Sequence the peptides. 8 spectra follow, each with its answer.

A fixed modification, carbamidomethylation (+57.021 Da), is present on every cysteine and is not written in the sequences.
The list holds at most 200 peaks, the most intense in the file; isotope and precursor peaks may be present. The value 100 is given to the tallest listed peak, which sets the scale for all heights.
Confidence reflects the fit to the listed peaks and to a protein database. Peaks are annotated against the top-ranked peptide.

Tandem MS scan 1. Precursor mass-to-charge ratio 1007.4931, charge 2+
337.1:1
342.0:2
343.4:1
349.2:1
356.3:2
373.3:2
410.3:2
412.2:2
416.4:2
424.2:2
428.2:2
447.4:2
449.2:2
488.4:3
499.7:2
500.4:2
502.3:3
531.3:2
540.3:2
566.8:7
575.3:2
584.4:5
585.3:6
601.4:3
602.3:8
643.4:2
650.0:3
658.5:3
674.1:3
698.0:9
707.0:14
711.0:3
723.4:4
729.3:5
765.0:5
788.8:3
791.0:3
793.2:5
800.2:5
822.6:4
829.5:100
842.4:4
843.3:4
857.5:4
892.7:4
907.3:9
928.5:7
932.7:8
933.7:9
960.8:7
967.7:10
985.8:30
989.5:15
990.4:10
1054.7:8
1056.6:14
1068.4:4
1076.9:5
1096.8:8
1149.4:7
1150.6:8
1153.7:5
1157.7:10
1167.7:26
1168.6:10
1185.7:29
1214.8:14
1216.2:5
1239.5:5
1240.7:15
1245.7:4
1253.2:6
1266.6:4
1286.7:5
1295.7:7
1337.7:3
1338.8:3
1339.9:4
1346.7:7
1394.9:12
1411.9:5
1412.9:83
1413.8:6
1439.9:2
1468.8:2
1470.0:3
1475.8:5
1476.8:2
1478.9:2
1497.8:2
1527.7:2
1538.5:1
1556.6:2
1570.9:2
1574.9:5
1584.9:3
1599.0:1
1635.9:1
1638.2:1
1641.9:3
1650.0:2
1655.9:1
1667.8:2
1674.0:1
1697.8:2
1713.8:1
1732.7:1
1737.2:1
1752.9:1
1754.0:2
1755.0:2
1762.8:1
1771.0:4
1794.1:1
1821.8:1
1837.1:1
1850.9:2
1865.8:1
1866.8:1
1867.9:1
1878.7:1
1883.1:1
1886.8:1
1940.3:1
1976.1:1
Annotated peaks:
y3	373.3
y4	488.4
b6-NH3	585.3
y5	601.4
b6	602.3
y13^2+	658.5
y14-H2O^2+	698.0
y14^2+	707.0
y16^2+	800.2
y7	829.5
y8	928.5
y9-H2O	967.7
y9	985.8
y10	1056.6
y11	1157.7
b13-H2O	1167.7
b13-H2O iso1	1168.6
b13	1185.7
y12	1214.8
y14-H2O	1394.9
y14	1412.9
b19-NH3	1850.9
b19	1867.9
ID: ANDDGEPTGTAGVPMLDILK, probability 99%

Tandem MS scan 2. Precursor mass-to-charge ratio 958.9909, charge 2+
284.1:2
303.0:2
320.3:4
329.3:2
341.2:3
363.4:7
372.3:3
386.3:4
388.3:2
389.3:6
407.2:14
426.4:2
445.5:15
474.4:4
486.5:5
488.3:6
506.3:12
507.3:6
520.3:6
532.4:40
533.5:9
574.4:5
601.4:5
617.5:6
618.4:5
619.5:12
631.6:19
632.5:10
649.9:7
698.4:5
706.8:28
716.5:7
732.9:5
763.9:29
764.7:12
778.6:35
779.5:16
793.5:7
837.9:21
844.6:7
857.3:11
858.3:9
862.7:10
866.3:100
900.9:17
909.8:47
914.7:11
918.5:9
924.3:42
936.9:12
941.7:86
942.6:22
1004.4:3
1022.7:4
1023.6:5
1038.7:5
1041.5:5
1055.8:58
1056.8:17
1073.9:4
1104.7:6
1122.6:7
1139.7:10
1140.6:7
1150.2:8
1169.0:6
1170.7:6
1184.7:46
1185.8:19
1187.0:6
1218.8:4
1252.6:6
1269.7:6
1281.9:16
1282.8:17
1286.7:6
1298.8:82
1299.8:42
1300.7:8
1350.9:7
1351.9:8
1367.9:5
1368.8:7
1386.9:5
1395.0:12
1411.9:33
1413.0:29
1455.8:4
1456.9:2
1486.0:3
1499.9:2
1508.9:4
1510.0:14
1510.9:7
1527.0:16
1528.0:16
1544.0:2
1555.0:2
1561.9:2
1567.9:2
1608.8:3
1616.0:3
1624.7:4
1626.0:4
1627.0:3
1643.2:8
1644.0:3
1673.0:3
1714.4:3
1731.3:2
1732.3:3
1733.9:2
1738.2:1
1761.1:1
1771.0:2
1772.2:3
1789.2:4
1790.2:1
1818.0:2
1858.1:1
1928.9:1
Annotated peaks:
a4	363.4
y3	388.3
y4	445.5
b5-H2O	488.3
b5	506.3
y5	532.4
y5 iso1	533.5
b6-H2O	601.4
b6	619.5
y6	631.6
y6 iso1	632.5
y12^2+	706.8
b7-NH3	716.5
y13^2+	763.9
y7	778.6
y7 iso1	779.5
y14^2+	837.9
b8-H2O	844.6
b8	862.7
y15^2+	866.3
y16^2+	909.8
y8	941.7
y8 iso1	942.6
y9-NH3	1038.7
y9	1055.8
y9 iso1	1056.8
b10-NH3	1122.6
b10	1139.7
b10 iso1	1140.6
y10	1184.7
y10 iso1	1185.8
b11-NH3	1269.7
y11-NH3	1281.9
b11	1286.7
y11	1298.8
y11 iso1	1299.8
b12-NH3	1368.8
y12	1411.9
y12 iso1	1413.0
b13-NH3	1455.8
b13-NH3 iso1	1456.9
y13-H2O	1508.9
y13	1527.0
y13 iso1	1528.0
b15-NH3	1626.0
b15-NH3 iso1	1627.0
b16	1771.0
y16	1818.0
ID: VSGFDLNENYFVSGLKK, probability 99%

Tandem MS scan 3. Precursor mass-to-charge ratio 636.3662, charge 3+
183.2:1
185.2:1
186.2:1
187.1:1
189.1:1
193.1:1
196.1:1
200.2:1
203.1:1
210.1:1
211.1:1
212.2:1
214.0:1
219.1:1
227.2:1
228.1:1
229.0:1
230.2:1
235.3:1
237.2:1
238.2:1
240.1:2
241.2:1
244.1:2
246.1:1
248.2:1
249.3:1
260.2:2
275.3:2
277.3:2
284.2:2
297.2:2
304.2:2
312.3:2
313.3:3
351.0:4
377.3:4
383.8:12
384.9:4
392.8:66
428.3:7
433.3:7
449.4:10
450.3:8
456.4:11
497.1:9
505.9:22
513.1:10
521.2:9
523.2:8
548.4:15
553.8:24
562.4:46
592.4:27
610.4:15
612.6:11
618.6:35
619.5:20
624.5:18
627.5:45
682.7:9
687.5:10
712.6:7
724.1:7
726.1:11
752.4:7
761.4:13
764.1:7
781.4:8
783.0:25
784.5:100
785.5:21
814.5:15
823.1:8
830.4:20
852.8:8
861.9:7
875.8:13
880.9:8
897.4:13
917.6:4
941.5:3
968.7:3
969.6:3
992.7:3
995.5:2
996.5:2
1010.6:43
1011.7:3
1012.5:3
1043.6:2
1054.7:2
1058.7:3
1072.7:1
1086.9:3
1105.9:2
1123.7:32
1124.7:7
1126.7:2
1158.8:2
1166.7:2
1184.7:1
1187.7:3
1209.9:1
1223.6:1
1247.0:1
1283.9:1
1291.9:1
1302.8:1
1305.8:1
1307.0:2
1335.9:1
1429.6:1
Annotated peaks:
y8^2+	392.8
y9^2+	449.4
b9^2+	456.4
b10-H2O^2+	497.1
b10^2+	505.9
b11^2+	562.4
y7	687.5
y8	784.5
y8 iso1	785.5
b8	814.5
b18^2+	880.9
y9	897.4
b10-H2O	992.7
y10	996.5
b10	1010.6
b10 iso1	1011.7
b11	1123.7
b11 iso1	1124.7
ID: TTAIKADLPVIPGTDGPIK, probability 99%

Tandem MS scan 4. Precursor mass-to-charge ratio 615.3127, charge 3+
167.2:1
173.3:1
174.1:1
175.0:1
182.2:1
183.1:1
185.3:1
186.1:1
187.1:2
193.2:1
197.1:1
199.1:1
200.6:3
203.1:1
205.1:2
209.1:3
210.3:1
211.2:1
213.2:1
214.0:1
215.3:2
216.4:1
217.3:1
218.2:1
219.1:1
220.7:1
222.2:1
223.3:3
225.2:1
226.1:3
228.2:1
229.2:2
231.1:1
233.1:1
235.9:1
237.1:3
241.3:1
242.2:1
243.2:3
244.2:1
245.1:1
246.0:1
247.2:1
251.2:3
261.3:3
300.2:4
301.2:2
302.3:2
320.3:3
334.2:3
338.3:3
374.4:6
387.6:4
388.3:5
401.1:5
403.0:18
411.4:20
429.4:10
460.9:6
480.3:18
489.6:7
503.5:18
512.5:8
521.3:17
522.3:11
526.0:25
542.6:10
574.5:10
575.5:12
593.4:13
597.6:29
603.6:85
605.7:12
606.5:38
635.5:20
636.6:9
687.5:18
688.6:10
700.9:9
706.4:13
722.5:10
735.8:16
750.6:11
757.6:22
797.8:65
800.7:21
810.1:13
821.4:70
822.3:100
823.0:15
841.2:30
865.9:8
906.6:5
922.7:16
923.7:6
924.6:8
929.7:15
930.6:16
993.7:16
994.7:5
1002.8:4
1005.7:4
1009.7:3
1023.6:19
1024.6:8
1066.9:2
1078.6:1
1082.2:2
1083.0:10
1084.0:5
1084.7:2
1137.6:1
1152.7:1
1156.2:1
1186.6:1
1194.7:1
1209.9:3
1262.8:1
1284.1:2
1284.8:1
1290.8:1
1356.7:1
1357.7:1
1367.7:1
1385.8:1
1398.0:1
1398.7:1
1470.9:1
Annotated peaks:
a2	223.3
y2-H2O	243.2
b2	251.2
b3-H2O	334.2
y3	374.4
y6^2+	411.4
y7^2+	460.9
b9-H2O^2+ or y4-H2O	503.5
b9^2+	512.5
y4	521.3
b10^2+	605.7
y5	635.5
y5 iso1	636.6
b12^2+	735.8
y13^2+	797.8
y6	821.4
y14^2+	841.2
b8-H2O	906.6
b8	924.6
b9-H2O	1005.7
b9	1023.6
b9 iso1	1024.6
b10	1209.9
ID: YSTEKVESVWNFINK, probability 99%

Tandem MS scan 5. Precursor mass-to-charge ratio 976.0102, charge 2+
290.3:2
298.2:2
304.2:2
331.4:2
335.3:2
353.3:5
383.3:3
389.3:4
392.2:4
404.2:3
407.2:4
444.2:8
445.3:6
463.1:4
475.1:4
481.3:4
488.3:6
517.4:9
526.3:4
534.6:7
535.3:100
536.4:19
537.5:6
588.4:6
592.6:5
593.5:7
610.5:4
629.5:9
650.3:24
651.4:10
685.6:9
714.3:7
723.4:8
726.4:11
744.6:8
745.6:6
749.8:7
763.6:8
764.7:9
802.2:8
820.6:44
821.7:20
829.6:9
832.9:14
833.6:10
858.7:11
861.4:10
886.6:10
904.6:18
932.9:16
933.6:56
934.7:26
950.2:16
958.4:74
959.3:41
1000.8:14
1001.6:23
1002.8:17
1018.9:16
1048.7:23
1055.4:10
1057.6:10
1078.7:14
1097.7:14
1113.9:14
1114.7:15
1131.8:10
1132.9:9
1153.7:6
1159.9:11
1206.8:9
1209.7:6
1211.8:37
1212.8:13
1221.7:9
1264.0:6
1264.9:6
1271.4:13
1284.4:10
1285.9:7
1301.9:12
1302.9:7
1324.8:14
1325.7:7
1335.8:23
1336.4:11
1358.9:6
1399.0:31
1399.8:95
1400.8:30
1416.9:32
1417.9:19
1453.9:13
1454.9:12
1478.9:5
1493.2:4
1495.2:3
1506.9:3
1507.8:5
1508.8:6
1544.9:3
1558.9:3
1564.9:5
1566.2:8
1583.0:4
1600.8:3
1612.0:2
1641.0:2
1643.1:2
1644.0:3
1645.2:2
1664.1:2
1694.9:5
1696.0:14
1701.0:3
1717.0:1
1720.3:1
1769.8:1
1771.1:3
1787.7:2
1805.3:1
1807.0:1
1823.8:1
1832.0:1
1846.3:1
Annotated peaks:
b3-NH3	353.3
b4-NH3	481.3
y5-H2O	517.4
y5	535.3
y5 iso1	536.4
b5-NH3	610.5
y6	650.3
y6 iso1	651.4
b6-NH3	723.4
y7	763.6
y8	820.6
y8 iso1	821.7
b7-NH3	886.6
y9	933.6
y9 iso1	934.7
b8-NH3	1001.6
y10	1048.7
b9-NH3	1114.7
b9	1131.8
y11	1211.8
y11 iso1	1212.8
b11	1301.9
b11 iso1	1302.9
y12	1324.8
y12 iso1	1325.7
b12-H2O	1399.0
b12-NH3	1399.8
b12-NH3 iso1	1400.8
b12	1416.9
b12 iso1	1417.9
y13	1453.9
y13 iso1	1454.9
y14-NH3	1564.9
b14-H2O	1643.1
b14-NH3	1644.0
b14-NH3 iso1	1645.2
y15	1694.9
b15-NH3	1701.0
ID: QKLQELYDLGIDPFGSK, probability 99%

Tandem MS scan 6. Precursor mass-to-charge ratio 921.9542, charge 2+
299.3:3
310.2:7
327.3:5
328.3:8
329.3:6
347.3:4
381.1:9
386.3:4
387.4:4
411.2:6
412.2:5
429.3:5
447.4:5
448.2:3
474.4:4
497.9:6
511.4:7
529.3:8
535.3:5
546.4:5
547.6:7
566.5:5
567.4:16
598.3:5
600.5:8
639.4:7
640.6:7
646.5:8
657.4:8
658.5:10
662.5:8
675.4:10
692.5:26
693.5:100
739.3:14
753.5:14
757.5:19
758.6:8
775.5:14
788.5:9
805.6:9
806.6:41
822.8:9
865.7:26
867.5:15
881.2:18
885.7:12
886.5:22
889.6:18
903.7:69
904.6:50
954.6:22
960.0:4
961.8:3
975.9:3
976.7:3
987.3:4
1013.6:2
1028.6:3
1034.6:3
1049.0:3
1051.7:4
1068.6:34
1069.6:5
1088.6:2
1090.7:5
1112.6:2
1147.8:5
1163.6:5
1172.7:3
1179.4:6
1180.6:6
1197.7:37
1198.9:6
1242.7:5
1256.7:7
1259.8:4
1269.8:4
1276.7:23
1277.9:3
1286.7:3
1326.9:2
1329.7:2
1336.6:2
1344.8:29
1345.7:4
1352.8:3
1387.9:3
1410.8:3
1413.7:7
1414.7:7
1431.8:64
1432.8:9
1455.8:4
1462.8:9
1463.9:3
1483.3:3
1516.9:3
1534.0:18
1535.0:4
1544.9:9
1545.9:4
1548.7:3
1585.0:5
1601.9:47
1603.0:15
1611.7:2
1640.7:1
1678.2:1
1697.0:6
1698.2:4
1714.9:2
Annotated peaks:
b3	299.3
y2	310.2
y4	567.4
b6	646.5
y6	753.5
b7-H2O	757.5
b7	775.5
y15^2+	865.7
y7	867.5
b8	889.6
y8	954.6
y9-NH3	1051.7
y9	1068.6
y9 iso1	1069.6
b10	1090.7
b11	1147.8
y10	1197.7
y10 iso1	1198.9
b12-NH3	1259.8
b12	1276.7
b12 iso1	1277.9
y11	1344.8
y11 iso1	1345.7
y12-H2O	1413.7
y12	1431.8
y12 iso1	1432.8
b13	1462.8
b13 iso1	1463.9
b14-NH3	1516.9
b14	1534.0
b14 iso1	1535.0
y13	1544.9
y13 iso1	1545.9
y14	1601.9
y14 iso1	1603.0
b15	1697.0
ID: LKGISFENSNGEWAYK, probability 99%

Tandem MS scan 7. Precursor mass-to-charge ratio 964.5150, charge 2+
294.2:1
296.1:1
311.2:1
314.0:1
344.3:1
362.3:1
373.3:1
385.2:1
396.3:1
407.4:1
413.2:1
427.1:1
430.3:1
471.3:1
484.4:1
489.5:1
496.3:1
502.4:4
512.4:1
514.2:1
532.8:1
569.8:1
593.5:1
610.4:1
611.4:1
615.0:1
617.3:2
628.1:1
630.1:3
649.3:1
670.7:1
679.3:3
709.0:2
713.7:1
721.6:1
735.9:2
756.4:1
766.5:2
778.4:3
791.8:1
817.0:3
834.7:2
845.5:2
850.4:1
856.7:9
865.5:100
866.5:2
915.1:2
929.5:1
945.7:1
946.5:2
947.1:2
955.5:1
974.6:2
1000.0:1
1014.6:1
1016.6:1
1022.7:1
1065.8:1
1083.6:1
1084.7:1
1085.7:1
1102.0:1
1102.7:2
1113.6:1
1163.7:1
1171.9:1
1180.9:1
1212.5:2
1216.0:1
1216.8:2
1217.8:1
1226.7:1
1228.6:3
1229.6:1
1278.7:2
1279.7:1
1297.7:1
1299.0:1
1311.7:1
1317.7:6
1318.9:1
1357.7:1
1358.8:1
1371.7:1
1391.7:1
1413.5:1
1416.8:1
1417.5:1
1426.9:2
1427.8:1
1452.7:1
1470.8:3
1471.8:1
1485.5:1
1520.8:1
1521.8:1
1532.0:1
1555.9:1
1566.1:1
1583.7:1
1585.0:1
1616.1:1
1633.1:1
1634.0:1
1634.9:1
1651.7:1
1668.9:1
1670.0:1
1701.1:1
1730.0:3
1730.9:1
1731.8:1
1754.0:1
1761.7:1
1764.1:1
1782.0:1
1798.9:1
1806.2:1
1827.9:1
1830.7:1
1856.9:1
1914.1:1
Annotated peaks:
y4	502.4
y12^2+	709.0
b14^2+	778.4
y14^2+	817.0
y7	845.5
y15-H2O^2+	856.7
y15^2+	865.5
y16^2+	915.1
y9	1102.7
y10	1216.8
y10 iso1	1217.8
y11	1317.7
y11 iso1	1318.9
b13	1426.9
b13 iso1	1427.8
y15	1730.0
y15 iso1	1730.9
ID: VVPTDVTNKEEVDELIK, probability 99%

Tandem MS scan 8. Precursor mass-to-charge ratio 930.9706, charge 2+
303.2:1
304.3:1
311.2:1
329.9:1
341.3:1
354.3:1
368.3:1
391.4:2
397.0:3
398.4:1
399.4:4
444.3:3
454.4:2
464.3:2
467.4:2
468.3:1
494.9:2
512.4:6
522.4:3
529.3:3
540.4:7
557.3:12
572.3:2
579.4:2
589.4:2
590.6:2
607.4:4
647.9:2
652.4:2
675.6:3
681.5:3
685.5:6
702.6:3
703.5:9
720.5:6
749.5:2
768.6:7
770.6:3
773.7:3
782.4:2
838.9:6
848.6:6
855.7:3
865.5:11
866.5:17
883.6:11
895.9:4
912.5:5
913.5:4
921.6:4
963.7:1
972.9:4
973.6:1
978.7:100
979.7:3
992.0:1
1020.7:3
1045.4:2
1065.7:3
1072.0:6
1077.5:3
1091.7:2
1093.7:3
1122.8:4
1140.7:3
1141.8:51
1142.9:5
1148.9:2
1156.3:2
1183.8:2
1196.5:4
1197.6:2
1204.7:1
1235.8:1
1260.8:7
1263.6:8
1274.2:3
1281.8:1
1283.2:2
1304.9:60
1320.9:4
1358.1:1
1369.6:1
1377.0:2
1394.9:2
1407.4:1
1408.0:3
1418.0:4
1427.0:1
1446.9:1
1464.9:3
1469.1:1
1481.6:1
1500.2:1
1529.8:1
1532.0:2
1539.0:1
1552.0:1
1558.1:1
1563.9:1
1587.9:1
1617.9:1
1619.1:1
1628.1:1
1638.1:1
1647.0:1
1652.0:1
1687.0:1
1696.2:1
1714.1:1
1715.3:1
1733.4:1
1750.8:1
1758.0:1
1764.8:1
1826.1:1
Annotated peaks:
b4	444.3
b5-NH3	540.4
b5	557.3
y5	681.5
b6-H2O	702.6
b6-NH3	703.5
b6	720.5
y6	768.6
a7	855.7
b7-H2O or y14-H2O^2+	865.5
b7-NH3	866.5
b7	883.6
y8	978.7
y8 iso1	979.7
a9	1065.7
b9	1093.7
y9	1141.8
y9 iso1	1142.9
b11-H2O	1263.6
y10	1304.9
y11	1418.0
ID: LTDNIYYPISTLYER, probability 99%

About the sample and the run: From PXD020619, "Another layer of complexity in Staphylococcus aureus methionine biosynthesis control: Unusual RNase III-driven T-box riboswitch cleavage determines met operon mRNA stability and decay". The material is from Staphylococcus aureus subsp. aureus str. Newman. The sample was digested using trypsin. Low-resolution MS/MS; allow 0.5 m/z on fragment masses.